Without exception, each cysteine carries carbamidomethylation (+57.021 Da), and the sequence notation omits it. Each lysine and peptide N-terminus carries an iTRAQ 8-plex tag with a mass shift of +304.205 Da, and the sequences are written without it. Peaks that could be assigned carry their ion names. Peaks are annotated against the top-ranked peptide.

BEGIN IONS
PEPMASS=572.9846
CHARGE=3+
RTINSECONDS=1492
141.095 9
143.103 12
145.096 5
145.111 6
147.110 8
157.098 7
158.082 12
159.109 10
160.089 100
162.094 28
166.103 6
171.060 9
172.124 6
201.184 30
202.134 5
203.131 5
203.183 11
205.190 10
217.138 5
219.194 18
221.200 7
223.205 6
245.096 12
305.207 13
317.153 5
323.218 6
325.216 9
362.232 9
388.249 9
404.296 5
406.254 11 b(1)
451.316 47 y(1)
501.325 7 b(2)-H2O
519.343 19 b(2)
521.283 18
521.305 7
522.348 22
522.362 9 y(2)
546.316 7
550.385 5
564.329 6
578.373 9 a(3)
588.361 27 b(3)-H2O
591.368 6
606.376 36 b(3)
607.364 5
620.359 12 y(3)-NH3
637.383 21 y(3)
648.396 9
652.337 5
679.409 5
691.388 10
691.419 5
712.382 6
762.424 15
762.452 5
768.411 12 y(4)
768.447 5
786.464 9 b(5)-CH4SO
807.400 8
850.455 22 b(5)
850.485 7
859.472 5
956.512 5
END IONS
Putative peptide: TISPM(ox)VMDAK
Chance of being right: 0.98
Chemical formula: C60[13C]14H129N17[15N]2O22S2
Calculated monoisotopic mass: 1715.9411 Da
Cleavages seen: 8 of 9
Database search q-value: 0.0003
From protein: Vinculin (Vcl, Q64727)
Protein positions: 793-802
Neutral mass: 1715.932 Da

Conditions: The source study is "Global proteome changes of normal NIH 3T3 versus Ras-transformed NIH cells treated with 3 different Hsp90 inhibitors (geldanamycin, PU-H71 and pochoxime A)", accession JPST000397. Species: Mus musculus. Sample details: material: cultured fibroblast cells; time: 24 h treatment; medium: DMEM with 10% fetal bovine serum; mixed in run: normal NIH-3T3 and Ras-transformed NIH-3T3 cells treated with vehicle (DMSO), geldanamycin, PU-H71 or pochoxime A. Enzyme: trypsin. The experiment used TripleTOF 5600 as its mass spectrometer.